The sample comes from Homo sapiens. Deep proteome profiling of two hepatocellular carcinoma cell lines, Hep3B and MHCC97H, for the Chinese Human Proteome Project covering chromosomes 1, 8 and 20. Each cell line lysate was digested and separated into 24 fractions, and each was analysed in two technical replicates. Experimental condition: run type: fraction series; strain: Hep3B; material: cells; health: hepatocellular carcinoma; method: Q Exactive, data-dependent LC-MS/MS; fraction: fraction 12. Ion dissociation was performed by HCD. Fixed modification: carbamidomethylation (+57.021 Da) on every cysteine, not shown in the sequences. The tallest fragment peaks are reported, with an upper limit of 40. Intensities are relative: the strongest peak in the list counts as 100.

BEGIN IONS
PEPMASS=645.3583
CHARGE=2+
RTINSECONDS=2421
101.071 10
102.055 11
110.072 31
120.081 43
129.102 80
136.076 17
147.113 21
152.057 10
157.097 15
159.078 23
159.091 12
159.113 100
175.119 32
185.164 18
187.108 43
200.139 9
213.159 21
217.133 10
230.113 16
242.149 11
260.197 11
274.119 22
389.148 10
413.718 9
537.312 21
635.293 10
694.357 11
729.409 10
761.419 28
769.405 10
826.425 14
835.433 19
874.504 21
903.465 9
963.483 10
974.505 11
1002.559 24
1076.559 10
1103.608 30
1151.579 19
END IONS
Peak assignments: y1 = 147.113 | y2 = 260.197 | y6 = 761.419 | y7 = 874.504 | y9 = 1002.559 | y10 = 1103.608 | b2 = 187.108 | y1-H2O = 129.102 | a2 = 159.113 | internal TGA = 230.113 | internal GAI = 242.149 | internal CLD = 389.148
Peptide call: SVTGAICLDILK
Confidence in the match: very high, 99%
Elemental formula: C56H100N14O18S
Explained intensity: 47%
Precursor neutral mass: 1288.702 Da